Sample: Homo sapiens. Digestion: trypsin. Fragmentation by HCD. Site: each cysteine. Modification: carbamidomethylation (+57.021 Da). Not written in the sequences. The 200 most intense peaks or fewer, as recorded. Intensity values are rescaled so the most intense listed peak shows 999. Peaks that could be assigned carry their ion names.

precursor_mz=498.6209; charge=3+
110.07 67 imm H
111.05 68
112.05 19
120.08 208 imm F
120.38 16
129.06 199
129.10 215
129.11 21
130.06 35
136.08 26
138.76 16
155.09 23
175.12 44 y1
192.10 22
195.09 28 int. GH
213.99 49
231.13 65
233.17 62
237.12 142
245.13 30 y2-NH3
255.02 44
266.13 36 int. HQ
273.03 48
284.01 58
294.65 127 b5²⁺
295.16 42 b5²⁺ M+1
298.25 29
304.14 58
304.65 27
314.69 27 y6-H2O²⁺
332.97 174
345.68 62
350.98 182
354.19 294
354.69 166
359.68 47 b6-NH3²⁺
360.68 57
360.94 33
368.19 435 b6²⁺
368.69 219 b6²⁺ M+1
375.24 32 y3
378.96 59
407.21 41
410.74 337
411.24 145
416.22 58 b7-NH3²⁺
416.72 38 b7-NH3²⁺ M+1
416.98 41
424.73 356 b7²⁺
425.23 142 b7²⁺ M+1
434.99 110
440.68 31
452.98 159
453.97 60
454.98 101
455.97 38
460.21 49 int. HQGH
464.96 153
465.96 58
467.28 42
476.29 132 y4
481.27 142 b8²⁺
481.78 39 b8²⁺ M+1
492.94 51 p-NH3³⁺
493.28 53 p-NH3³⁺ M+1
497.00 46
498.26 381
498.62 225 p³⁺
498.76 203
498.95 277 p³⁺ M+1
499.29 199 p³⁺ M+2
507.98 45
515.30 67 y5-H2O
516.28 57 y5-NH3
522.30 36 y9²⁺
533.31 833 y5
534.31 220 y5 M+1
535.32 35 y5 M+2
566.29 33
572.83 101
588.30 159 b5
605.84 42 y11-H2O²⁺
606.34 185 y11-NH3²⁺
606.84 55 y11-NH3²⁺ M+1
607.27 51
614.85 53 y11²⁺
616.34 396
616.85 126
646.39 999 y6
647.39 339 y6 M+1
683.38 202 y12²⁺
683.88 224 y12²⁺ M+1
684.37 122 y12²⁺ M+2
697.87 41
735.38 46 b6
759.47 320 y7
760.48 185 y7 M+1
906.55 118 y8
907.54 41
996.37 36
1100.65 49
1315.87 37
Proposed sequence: KHQGHFLLGTLSR
Conf.: 99%
Elemental formula: C67H108N22O17
Share of listed intensity explained: 59%
Cleavages seen: 10 of 12
Protein's organism: Homo sapiens
Order not shown by the fragments: Q3-G4, L11-S12